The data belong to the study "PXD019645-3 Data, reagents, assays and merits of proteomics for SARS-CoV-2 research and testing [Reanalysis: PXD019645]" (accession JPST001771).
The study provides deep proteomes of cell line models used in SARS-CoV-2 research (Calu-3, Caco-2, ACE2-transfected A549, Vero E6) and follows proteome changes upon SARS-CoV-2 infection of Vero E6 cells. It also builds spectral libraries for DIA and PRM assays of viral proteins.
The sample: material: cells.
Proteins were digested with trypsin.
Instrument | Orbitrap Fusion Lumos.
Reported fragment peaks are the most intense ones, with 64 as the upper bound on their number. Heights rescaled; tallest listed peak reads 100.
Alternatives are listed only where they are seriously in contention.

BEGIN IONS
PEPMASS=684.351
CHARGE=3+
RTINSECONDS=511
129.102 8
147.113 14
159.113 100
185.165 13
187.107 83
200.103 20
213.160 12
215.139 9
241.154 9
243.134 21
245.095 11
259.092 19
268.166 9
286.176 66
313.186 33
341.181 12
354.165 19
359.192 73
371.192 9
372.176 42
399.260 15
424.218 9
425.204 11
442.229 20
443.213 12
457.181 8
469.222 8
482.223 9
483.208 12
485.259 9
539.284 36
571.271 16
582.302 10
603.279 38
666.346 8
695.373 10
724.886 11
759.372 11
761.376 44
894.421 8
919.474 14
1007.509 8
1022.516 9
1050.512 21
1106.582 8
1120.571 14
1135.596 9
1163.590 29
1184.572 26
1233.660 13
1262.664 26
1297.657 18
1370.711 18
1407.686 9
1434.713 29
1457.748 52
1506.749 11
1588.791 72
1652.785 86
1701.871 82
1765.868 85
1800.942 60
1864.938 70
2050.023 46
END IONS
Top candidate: SVVLMSHLGRPDGVPM[+15.9949]PDK
ID confidence: very high
Mods: oxidation on M16; Bond coverage: 11 of 18; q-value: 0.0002; Precursor neutral mass: 2050.031 Da
Fragment matches:
  129.102 y1-H2O
  147.113 y1
  159.113 a2
  185.165 internal-VL-CO
  187.107 b2
  213.160 internal-VL
  245.095 internal-PM[+15.9949]
  268.166 b3-H2O
  286.176 b3
  341.181 y3-H2O
  359.192 y3
  399.260 b4
  442.229 y4-CH4SO
  469.222 internal-LMSH
  539.284 y5-CH4SO
  603.279 y5
  666.346 b13-H2O++
  695.373 y7-CH4SO
  724.886 b14++
  759.372 y7
  761.376 y14++
  1120.571 y11-CH4SO
  1184.572 y11
  1233.660 y12-CH4SO
  1297.657 y12
  1370.711 y13-CH4SO
  1434.713 y13
  1457.748 y14-CH4SO
  1588.791 y15-CH4SO
  1652.785 y15
  1701.871 y16-CH4SO
  1765.868 y16
  1800.942 y17-CH4SO
  1864.938 y17